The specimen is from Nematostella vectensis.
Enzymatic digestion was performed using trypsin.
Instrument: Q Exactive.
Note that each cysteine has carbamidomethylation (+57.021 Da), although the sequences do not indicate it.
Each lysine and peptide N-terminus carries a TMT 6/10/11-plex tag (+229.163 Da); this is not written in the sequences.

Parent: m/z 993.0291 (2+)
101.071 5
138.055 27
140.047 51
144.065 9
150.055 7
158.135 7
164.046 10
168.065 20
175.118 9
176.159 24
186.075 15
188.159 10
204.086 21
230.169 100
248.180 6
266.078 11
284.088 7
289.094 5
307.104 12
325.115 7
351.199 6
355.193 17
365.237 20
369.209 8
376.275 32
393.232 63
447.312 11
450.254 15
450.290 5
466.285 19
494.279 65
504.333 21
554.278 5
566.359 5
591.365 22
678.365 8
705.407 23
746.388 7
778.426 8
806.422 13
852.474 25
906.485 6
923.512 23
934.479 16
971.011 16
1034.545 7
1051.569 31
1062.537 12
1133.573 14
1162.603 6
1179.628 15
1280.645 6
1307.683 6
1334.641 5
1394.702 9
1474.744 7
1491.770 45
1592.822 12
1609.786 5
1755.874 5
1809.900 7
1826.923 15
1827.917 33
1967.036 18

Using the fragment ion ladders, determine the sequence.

Converting the precursor at m/z 993.0291 (2+) to neutral mass gives 1984.044 Da.

We read the y series from the C-terminus, starting from water plus a proton (19.018):
y1 376.275: +357.257 = K(+229.16)
y2 447.312: +71.037 = A
y3 504.333: +57.021 = G
y4 591.365: +87.032 = S
y5 705.407: +114.042 = N
y6 852.474: +147.067 = F
y7 923.512: +71.038 = A
y(n) 1051.569: +128.057 = perhaps Q, or A + G (order unknown)
y(n) 1179.628: +128.059 = Q
y(n) 1307.683: +128.055 = Q
y(n) 1491.770: +184.087 = perhaps P + S (order unknown)
y(n) 1592.822: +101.052 = T
From the last y ion up to MH+: 392.23 = Y with the terminal +229.16

b series, read from the N-terminus, beginning at a proton (1.007):
b1 393.232: +392.225 = Y with the terminal +229.16
b2 494.279: +101.047 = T
b4 678.365: +184.086 = perhaps P + S (order unknown)
b5 806.422: +128.057 = Q
b6 934.479: +128.057 = Q
b(n) 1062.537: +128.058 = perhaps Q, or A + G (order unknown)
b(n) 1133.573: +71.036 = A
b(n) 1280.645: +147.072 = F
b(n) 1609.786: +329.141 = a stretch of undetermined residues
The whole peptide (MH+ - H2O) lies 357.25 above the last b ion, matching K(+229.16)

Together the steps give YT<184.086>QQ<128.058>AFNSGAK, with each open stretch written as its mass.

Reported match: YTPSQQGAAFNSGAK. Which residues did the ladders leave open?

The gap of 184.086 is PS, calculated 184.085.
The gap of 128.058 is GA, calculated 128.059.
Its calculated mass is 1984.042 Da, and the precursor gives 1984.044.

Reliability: near certain
Peak labels: 230.169 = whole tag, 494.279 = b2, 393.232 = b1, 1491.770 = y13, 376.275 = y1, 1051.569 = y9, 852.474 = y6, 923.512 = y7, 705.407 = y5, 591.365 = y4, 504.333 = y3, 365.237 = a1, 466.285 = a2, 934.479 = b6, 1179.628 = y10, 1133.573 = b9, 806.422 = b5, 1062.537 = b8, 1592.822 = y14, 447.312 = y2, 678.365 = b4, 778.426 = a5, 746.388 = y13++, 1034.545 = y9-NH3, 1474.744 = y13-NH3, 1162.603 = y10-NH3, 906.485 = y7-NH3, 1307.683 = y11, 1280.645 = b10, 1609.786 = b14, 101.071 = immonium Q